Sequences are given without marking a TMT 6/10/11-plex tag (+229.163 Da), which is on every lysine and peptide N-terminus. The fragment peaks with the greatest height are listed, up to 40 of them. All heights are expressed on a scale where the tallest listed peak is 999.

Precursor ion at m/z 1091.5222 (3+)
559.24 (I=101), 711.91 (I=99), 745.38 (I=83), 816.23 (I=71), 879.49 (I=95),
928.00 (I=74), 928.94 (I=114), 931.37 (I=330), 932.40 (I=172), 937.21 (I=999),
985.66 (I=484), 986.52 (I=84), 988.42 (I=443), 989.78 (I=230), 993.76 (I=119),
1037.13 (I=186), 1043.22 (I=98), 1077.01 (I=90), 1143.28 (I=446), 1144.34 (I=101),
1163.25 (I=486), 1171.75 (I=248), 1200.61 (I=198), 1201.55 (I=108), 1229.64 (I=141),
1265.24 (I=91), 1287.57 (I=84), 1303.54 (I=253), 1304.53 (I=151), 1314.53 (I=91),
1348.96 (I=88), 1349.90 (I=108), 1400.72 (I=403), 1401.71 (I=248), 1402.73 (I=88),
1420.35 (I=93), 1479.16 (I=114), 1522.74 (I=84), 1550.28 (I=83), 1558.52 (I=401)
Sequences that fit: no confident match
Precursor neutral mass: 3271.545 Da

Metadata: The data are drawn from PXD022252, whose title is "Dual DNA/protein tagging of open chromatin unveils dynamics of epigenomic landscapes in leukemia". Derived from Homo sapiens. The study introduces iDAPT, a combined transposase/peroxidase method that tags DNA and proteins at accessible chromatin, and uses iDAPT-MS to identify proteins bound to open chromatin. It was applied to human leukemia cell lines, including granulocytic differentiation of acute promyelocytic leukemia cells. Conditions are multiplexed by TMT labelling within each run. Conditions of this sample: material: nuclear lysate; extract: streptavidin enrichment of biotin-tagged chromatin proteins. The digest was prepared with trypsin. Tandem mass spectra were obtained on LTQ Orbitrap by means of CID fragmentation. The fragment scans are low resolution (about ±0.5 m/z).